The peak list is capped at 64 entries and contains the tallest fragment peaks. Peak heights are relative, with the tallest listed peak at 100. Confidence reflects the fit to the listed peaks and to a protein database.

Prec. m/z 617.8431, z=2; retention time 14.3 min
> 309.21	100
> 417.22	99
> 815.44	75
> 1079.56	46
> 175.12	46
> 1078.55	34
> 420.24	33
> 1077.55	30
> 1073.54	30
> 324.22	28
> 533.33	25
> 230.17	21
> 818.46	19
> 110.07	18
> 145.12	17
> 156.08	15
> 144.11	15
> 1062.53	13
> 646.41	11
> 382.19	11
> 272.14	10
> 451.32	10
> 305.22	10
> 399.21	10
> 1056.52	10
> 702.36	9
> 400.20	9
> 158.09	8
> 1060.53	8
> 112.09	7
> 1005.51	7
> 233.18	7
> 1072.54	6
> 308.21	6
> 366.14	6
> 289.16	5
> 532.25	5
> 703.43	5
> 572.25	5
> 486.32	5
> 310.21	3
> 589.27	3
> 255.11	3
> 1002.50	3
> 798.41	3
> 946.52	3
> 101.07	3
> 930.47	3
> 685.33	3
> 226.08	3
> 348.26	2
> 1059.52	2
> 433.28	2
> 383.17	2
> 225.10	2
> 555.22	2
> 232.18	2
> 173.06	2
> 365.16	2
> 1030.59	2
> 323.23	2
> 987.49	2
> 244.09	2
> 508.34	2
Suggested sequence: [TMTpro]-DLIGDQNR
Probability: 99%
Competing matches: none found
Molecular formula: C45[13C]7H88N14[15N]2O18; Precursor error: +6.3 ppm; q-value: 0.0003; Source protein: Myoferlin (Myof, Q69ZN7); Location: 90-97; Taxon: Mus musculus; Order not shown by the fragments: none
Peak labels:
175.12: y1
289.16: y2
417.22: y3
532.25: y4
589.27: y5
702.36: y6
815.44: y7
420.24: b1
533.33: b2
646.41: b3
703.43: b4
818.46: b5
946.52: b6
158.09: y1-NH3
272.14: y2-NH3
399.21: y3-H2O
400.20: y3-NH3
572.25: y5-NH3
685.33: y6-NH3
798.41: y7-NH3
173.06: internal-GD
244.09: internal-DQ
101.07: Q immonium
112.09: R-NH3 immonium
305.22: intact tag

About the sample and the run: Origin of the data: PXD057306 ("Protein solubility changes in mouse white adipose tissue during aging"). Sample source (organism): Mus musculus. The protein sample was treated with trypsin for digestion. Tandem mass spectra were obtained on Q Exactive HF by means of HCD fragmentation.